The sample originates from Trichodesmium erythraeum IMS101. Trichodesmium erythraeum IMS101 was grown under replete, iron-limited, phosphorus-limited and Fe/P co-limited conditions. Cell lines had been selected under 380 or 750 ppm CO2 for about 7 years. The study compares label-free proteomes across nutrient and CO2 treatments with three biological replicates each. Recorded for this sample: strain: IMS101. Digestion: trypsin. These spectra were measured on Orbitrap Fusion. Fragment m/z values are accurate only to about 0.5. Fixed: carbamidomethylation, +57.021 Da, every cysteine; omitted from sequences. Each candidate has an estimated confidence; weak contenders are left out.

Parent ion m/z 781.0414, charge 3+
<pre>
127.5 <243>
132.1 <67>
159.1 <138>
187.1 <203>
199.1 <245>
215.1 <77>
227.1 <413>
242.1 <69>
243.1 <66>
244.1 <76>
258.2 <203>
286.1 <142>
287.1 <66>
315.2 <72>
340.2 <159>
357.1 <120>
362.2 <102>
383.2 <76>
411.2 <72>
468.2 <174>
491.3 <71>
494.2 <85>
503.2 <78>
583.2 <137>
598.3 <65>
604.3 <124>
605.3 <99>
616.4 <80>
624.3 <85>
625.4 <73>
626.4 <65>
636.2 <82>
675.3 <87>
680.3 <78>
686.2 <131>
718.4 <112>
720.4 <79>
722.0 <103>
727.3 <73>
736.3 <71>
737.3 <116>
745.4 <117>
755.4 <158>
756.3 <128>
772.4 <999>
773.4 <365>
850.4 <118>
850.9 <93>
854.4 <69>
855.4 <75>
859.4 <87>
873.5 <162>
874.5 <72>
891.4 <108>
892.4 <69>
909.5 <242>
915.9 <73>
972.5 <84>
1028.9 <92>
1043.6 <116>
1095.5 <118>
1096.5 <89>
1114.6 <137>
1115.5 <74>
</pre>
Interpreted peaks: y7 (772.4) | y7+i (773.4) | y8 (909.5) | a2 (258.2) | y11(3+) (468.2) | y7-17 (755.4) | b2 (286.1) | W immonium (159.1) | y17(3+) (686.2) | y5 (604.3) | y9 (1095.5) | y12(2+) (737.3) | y8-18 (891.4) | y3 (362.2) | y17(2+) (1028.9) | y9+i (1096.5) | y6 (675.3) | b4-18 (494.2) | b10(2+) (624.3) | b3 (383.2) | b5 (625.4) | b6-17 (736.3) | y4 (491.3) | y8-18+i (892.4)
Leading candidate: VWPELQDACFWHPALENTK
Reliability: confident
Close rivals: none close
Calculated monoisotopic mass: 2340.0997 Da
Bond coverage: 12 of 18
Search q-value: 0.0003
Precursor neutral mass: 2340.102 Da
Order taken from the database: V1-W2, E4-L5, Q6-D7, C9-F10, N17-K19